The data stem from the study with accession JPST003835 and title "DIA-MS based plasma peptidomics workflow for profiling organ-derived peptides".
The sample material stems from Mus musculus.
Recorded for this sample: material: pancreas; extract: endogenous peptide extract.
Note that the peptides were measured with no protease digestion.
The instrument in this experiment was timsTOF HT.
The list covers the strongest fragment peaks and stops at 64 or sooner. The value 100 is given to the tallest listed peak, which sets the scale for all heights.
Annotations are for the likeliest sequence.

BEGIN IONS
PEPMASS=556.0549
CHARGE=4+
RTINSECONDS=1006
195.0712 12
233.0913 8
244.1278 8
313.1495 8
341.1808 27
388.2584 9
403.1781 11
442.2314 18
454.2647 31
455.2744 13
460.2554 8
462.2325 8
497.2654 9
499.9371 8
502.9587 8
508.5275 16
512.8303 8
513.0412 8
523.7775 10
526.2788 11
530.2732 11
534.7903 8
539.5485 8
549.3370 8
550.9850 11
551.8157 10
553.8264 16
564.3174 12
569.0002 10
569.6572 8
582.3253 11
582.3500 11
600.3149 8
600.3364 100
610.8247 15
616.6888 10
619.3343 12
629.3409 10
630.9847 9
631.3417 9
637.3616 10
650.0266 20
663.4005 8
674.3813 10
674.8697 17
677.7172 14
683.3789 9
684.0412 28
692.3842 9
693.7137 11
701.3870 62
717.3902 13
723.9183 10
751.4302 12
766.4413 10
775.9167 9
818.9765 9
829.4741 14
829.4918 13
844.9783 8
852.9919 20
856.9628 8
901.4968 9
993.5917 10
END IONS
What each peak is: {"388.2584": "y3", "600.3364": "y5", "701.3870": "y6", "829.4741": "y7", "564.3174": "y10^2", "852.9919": "y15^2", "569.0002": "y15^3", "650.0266": "y17^3", "717.3902": "y19^3", "692.3842": "b19^3", "582.3253": "y5-H2O", "683.3789": "y6-H2O", "751.4302": "y13-H2O^2", "313.1495": "b4-H2O", "341.1808": "PDK internal", "442.2314": "KTPD internal", "454.2647": "PDKL internal", "462.2325": "YNAL internal"}
Match: ATTGWGKTKYNALKTPDKLQ
How sure: 90%
Alternative assignments: nothing close
Mods: none; Molecular formula: C100H161N27O30; Theoretical neutral mass: 2220.1903 Da; Matched intensity: 45%; Bond coverage: 9 of 19; Order not fixed by the main ion series: G4-W5, G6-Y10, N11-L13, P16-D17, K18-L19